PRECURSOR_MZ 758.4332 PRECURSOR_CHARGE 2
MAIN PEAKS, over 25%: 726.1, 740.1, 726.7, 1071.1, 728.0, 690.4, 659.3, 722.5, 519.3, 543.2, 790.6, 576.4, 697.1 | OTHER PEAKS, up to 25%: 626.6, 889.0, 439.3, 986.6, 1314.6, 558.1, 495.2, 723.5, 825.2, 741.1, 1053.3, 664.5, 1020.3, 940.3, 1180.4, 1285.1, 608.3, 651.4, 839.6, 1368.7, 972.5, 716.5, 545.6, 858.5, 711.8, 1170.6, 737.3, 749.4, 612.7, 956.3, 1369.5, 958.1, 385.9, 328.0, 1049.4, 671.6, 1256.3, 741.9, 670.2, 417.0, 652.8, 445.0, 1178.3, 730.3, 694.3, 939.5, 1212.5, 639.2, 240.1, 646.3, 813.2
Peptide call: TILDSM[Oxidation]IPAINAIK - strong, 90%
Mods: oxidation on M6 | Chemical formula: C67H118N16O21S | Intensity explained: 21% | Cleavages seen: 7 of 13 | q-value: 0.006 | Order not fixed by the main ion series: T1-I2, D4-S5, P8-A9, N11-K14
Peak identities:
m/z 726.1: y7
m/z 659.3: b6-H2O
m/z 986.6: y9
m/z 558.1: y5
m/z 940.3: b9-H2O
m/z 651.4: y12++
m/z 839.6: y8
m/z 1170.6: y11-H2O
m/z 749.4: p-H2O++
m/z 328.0: b3
m/z 445.0: y4

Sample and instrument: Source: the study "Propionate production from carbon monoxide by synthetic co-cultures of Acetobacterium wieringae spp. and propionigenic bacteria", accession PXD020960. The study's record names Acetobacterium wieringae and Anaerotignum neopropionicum DSM 3847. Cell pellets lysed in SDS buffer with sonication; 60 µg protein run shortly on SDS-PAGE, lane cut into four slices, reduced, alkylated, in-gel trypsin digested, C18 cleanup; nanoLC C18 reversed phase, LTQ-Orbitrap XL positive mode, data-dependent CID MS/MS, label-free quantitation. Experimental condition: strain: Acetobacterium wieringae strain JM + Anaerotignum neopropionicum DSM 3847; material: cell pellet; treatment: carbon monoxide with 20 mM acetate; medium: basal medium with 1 mM formate, 0.1 g/L yeast extract, 20 mM acetate, CO/N2/CO2 (50:30:20) headspace; time: day 15; extract: SDS lysate, in-gel trypsin digest; fraction: gel slice 3. The proteins underwent trypsin digestion. Fragmentation used: CID. Low-resolution MS/MS; allow 0.5 m/z on fragment masses.